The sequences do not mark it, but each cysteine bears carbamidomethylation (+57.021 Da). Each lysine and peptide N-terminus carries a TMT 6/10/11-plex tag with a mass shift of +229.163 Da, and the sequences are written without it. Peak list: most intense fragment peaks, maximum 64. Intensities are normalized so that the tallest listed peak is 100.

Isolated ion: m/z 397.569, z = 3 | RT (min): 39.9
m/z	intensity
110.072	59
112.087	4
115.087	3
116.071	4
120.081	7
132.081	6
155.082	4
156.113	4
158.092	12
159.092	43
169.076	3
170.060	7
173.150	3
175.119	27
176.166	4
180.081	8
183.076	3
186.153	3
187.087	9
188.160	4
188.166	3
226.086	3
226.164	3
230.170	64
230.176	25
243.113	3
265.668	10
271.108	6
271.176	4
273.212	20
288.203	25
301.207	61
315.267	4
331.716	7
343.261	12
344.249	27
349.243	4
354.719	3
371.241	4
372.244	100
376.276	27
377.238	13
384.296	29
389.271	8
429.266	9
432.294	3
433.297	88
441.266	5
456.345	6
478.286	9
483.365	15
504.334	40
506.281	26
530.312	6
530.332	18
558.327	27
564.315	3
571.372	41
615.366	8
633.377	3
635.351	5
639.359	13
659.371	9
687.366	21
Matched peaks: immonium W at 159.092; intact tag at 230.170; a1 at 273.212; b1 at 301.207; a2 at 344.249; b2 at 372.244; y1 at 376.276; y2 at 433.297; y3 at 504.334; a3 at 530.332; b3 at 558.327; y4-H2O at 615.366; y4 at 633.377; a4 at 659.371; b4 at 687.366
Candidate: AAWEAGK (high)
Explained intensity: 54% | Bonds covered: 6 of 6 | Source protein: Acetyl-CoA acetyltransferase, mitochondrial (ACAT1, P24752) | Taxon: Homo sapiens

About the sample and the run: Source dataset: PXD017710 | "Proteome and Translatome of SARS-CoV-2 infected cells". The sample was taken from Homo sapiens. Enzymatic digestion was performed using trypsin. Mass spectrometer Q Exactive HF, fragmentation HCD.